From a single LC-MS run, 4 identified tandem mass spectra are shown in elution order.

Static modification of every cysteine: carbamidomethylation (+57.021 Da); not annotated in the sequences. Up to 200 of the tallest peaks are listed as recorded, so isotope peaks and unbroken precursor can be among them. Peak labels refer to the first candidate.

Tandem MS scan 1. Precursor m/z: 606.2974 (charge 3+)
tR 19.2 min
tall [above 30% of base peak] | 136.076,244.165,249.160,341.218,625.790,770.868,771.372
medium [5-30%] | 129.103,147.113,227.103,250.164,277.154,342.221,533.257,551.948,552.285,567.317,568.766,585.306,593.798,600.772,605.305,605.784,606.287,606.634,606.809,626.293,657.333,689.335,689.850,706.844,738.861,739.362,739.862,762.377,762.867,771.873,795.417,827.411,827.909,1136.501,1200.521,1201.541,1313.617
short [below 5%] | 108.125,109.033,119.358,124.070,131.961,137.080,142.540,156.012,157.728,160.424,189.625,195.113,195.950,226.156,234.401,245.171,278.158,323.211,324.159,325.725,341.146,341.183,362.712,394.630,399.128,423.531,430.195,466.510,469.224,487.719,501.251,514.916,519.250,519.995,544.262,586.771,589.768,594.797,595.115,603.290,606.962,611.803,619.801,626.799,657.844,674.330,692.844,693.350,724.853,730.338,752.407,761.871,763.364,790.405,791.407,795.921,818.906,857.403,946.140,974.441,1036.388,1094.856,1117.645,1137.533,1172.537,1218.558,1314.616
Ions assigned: 147.11: y1, 244.17: y2, 341.22: y3, 567.32: y5, 341.18: y6^2, 752.41: y7, 689.34: y12^2, 770.87: y13^2, 827.41: y14^2, 551.95: y14^3, 277.15: b2, 790.41: b6, 469.22: b7^2, 533.26: b8^2, 568.77: b9^2, 625.79: b10^2, 674.33: b11^2, 129.10: y1-H2O, 226.16: y2-H2O, 323.21: y3-H2O, 761.87: y13-H2O^2, 795.42: y14-CH4SO^2, 818.91: y14-NH3^2, 730.34: b12-NH3^2, 249.16: a2, 195.11: int(PP), 227.10: int(PE), 341.15: int(NPE), 136.08: Y immonium, 137.08: Y immonium M+1, 245.17: y2 M+1, 250.16: a2 M+1, 278.16: b2 M+1, 342.22: y3 M+1, 552.29: y14^3 M+1, 626.29: b10^2 M+1, 626.80: b10^2 M+2, 771.37: y13^2 M+1, 771.87: y13^2 M+2, 791.41: b6 M+1, 795.92: y14-CH4SO^2 M+1, 827.91: y14^2 M+1
ID: YLYGRHM[+15.9949]QANPEPPK
P(correct): 99%
Mods: oxidation on M7; Elemental formula: C81H121N23O23S; Precursor error: -1.2 ppm; From protein: Ras suppressor protein 1 (RSU1, Q15404); Protein's organism: Homo sapiens; Neutral mass: 1815.870 Da

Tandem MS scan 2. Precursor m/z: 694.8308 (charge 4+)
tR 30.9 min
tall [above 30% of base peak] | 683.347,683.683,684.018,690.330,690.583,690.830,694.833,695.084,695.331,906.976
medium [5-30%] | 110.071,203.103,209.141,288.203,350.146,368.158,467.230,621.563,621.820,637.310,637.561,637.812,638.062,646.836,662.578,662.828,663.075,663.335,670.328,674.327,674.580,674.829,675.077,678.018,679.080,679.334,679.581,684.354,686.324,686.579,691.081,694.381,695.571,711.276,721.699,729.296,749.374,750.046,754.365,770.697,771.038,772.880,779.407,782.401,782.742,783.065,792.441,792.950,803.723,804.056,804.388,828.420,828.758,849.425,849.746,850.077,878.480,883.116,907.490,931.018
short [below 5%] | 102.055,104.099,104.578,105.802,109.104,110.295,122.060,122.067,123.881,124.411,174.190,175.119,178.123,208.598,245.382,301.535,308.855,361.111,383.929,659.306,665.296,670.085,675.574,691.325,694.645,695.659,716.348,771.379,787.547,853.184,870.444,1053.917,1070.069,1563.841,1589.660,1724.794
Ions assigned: 175.12: y1, 288.20: y2, 779.41: y7, 772.88: y13^2, 683.35: y17^3, 721.70: y18^3, 770.70: y19^3, 803.72: y20^3, 849.43: y21^3, 637.31: y21^4, 883.12: y22^3, 662.58: y22^4, 368.16: b3, 467.23: b4, 729.30: b6, 690.33: b17^3, 350.15: b3-H2O, 665.30: b6-CH4SO, 711.28: b6-H2O, 102.06: a1, 203.10: a2, 690.58: precursor-NH3^4, 694.83: precursor^4, 110.07: H immonium, 637.56: y21^4 M+1, 637.81: y21^4 M+2, 638.06: y21^4 M+3, 662.83: y22^4 M+1, 663.08: y22^4 M+2, 683.68: y17^3 M+1, 684.02: y17^3 M+2, 684.35: y17^3 M+3, 690.83: precursor-NH3^4 M+1, 691.08: precursor-NH3^4 M+2, 691.33: precursor-NH3^4 M+3, 695.08: precursor^4 M+1, 695.33: precursor^4 M+2, 771.04: y19^3 M+1, 771.38: y19^3 M+2, 804.06: y20^3 M+1, 804.39: y20^3 M+2
ID: ETHVM[+15.9949]DYRALVHERDEAAYGELR
P(correct): 90%
Mods: oxidation on M5; Elemental formula: C118H182N36O40S; Precursor error: -3.4 ppm; From protein: Proteasome activator complex subunit 2 (PSME2, Q9UL46); Protein's organism: Homo sapiens; Neutral mass: 2775.294 Da

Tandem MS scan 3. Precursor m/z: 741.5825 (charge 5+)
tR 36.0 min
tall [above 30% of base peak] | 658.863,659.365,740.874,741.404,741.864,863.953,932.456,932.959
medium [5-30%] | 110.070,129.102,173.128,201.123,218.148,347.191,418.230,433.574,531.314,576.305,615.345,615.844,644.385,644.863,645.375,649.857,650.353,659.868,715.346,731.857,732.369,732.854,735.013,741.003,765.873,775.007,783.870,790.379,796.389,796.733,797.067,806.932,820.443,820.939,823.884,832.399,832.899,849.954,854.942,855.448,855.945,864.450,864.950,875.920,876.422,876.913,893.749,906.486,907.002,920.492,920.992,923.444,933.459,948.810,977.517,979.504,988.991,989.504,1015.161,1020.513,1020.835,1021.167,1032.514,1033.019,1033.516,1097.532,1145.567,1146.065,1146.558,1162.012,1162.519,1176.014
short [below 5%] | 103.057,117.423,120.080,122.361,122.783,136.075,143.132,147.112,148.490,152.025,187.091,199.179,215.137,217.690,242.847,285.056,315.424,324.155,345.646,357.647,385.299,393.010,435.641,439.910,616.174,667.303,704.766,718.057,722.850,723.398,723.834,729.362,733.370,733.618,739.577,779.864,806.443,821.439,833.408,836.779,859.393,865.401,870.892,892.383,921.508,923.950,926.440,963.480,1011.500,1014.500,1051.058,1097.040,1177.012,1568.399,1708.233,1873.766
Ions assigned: 147.11: y1, 218.15: y2, 347.19: y3, 418.23: y4, 531.31: y5, 644.39: y6, 715.35: y13^2, 783.87: y14^2, 832.40: y15^2, 875.92: y16^2, 932.46: y17^2, 988.99: y18^2, 1032.51: y19^2, 1097.04: y20^2, 1145.57: y21^2, 796.39: y22^3, 806.44: b6, 615.35: b11^2, 658.86: b12^2, 820.44: b15^2, 863.95: b16^2, 576.31: b16^3, 920.49: b17^2, 1020.51: b28^3, 129.10: y1-H2O, 201.12: y2-NH3, 823.88: y15-NH3^2, 923.44: y17-H2O^2, 649.86: b12-H2O^2, 854.94: b16-H2O^2, 324.16: int(PPE), 110.07: H immonium, 615.84: b11^2 M+1, 650.35: b12-H2O^2 M+1, 659.37: b12^2 M+1, 659.87: b12^2 M+2, 820.94: b15^2 M+1, 821.44: b15^2 M+2, 832.90: y15^2 M+1, 855.45: b16-H2O^2 M+1, 855.95: b16-H2O^2 M+2, 864.45: b16^2 M+1, 864.95: b16^2 M+2, 876.42: y16^2 M+1, 920.99: b17^2 M+1, 923.95: y17-H2O^2 M+1, 932.96: y17^2 M+1, 933.46: y17^2 M+2, 1033.02: y19^2 M+1, 1033.52: y19^2 M+2, 1146.07: y21^2 M+1, 1146.56: y21^2 M+2
ID: DQHLRRGLPVGSPPESIISPHHTSEDSELIAEAK picked at isotope +1
P(correct): 90%
Mods: none; Elemental formula: C159H256N48O54; From protein: Utrophin (UTRN, P46939); Protein's organism: Homo sapiens; Neutral mass: 3702.876 Da (M+1 peak)

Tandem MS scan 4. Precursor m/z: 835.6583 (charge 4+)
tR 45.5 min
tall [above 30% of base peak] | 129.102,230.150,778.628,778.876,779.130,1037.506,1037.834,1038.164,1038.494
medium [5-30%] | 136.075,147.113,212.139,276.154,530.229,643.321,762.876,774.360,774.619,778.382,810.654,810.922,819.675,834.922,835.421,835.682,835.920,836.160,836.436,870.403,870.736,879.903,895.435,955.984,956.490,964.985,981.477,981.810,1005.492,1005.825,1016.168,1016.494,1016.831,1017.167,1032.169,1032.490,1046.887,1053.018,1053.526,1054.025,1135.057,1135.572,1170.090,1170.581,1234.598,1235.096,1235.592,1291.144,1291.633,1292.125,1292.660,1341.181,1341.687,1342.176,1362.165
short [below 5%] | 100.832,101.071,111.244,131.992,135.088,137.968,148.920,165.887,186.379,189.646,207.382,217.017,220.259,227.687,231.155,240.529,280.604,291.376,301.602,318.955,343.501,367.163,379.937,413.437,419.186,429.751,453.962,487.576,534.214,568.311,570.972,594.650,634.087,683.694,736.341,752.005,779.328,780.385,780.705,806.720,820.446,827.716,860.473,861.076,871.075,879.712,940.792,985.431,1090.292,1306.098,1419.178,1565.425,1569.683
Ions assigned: 147.11: y1, 276.15: y2, 429.75: y7^2, 568.31: y9^2, 955.98: y16^2, 1053.02: y18^2, 1170.09: y20^2, 780.39: y20^3, 1234.60: y21^2, 1291.14: y22^2, 981.48: y25^3, 1037.51: y27^3, 778.38: y27^4, 230.15: b2, 861.08: b23^3, 129.10: y1-H2O, 212.14: b2-H2O, 530.23: int(PADM[+15.9949]V), 101.07: Q immonium, 136.08: Y immonium, 231.16: b2 M+1, 778.63: y27^4 M+1, 778.88: y27^4 M+2, 779.13: y27^4 M+3, 956.49: y16^2 M+1, 981.81: y25^3 M+1, 1037.83: y27^3 M+1, 1038.16: y27^3 M+2, 1038.49: y27^3 M+3, 1053.53: y18^2 M+1, 1054.03: y18^2 M+2, 1235.10: y21^2 M+1, 1235.59: y21^2 M+2
ID: TKPADM[+15.9949]VIEAYGHGQRTFGENYVQELLEK
P(correct): 90%
Mods: oxidation on M6; Elemental formula: C147H227N39O48S; Precursor error: -6.0 ppm; From protein: Pyridoxal phosphate homeostasis protein (PLPBP, O94903); Protein's organism: Homo sapiens; Neutral mass: 3338.604 Da

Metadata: Source species: Homo sapiens. Peptides were generated by digestion with trypsin. How were the ions fragmented? By HCD.